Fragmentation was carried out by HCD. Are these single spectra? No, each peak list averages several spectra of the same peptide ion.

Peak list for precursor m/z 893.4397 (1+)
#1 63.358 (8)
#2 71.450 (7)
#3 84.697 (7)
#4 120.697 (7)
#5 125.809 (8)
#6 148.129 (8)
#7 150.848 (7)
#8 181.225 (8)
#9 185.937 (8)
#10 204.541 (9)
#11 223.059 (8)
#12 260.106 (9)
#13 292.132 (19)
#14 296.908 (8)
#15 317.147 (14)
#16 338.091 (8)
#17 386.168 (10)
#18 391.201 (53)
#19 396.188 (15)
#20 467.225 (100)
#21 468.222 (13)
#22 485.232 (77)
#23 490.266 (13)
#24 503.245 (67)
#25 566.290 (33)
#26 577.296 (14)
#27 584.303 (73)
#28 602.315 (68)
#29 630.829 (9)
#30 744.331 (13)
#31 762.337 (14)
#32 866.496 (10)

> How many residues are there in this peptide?
The peptide is 9 residues long.

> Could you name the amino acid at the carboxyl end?
Leucine or isoleucine, symbol L/I.

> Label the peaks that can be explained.
y2 +C[Carbamidomethyl]L = 292.132, y3 +V = 391.201, y4 +V = 490.266, y5 +S = 577.296, b4 = 317.147, b6 +SV = 503.245, b7 +V = 602.315, b8 +C[Carbamidomethyl] = 762.337, b5-H2O = 386.168, b6-H2O = 485.232, b7-H2O = 584.303, b8-H2O = 744.331, int(VC[Carbamidomethyl]) = 260.106

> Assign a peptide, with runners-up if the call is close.
SGTASVVC[Carbamidomethyl]L
Reliability: almost certain, 99%